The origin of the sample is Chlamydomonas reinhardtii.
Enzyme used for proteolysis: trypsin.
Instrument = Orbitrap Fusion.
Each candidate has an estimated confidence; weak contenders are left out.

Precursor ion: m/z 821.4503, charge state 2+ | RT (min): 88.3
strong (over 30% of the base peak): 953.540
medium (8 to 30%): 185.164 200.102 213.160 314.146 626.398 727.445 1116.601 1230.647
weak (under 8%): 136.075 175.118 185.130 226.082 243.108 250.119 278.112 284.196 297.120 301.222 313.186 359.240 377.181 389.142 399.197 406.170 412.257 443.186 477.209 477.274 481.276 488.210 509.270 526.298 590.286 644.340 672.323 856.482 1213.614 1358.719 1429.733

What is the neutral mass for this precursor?
1640.886 Da, i.e. (m/z − 1.00728) × 2.

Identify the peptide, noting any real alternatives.
VLAQNYPETPGLAIR
Assignment confidence: confident, 99%

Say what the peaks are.
- y1, 175.118
- y3, 359.240
- y6, 626.398
- y7, 727.445
- y8, 856.482
- y9, 953.540
- y9 2+, 477.274
- y10, 1116.601
- y11, 1230.647
- y13, 1429.733
- b2, 213.160
- b3, 284.196
- b4, 412.257
- b5, 526.298
- y11-NH3, 1213.614
- b5-NH3, 509.270
- a2, 185.164
- internal-LA, 185.130
- internal-AQ, 200.102
- internal-QN, 243.108
- internal-NY-CO, 250.119
- internal-NY, 278.112
- internal-LAQ, 313.186
- internal-AQN, 314.146
- internal-QNY, 406.170
- internal-AQNY, 477.209
- immonium Y, 136.075

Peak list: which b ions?
b2, b3, b4 and b5.

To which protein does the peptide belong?
TPM domain-containing protein (CHLRE_15g636050v5, A8JDW2), residues 127 to 141.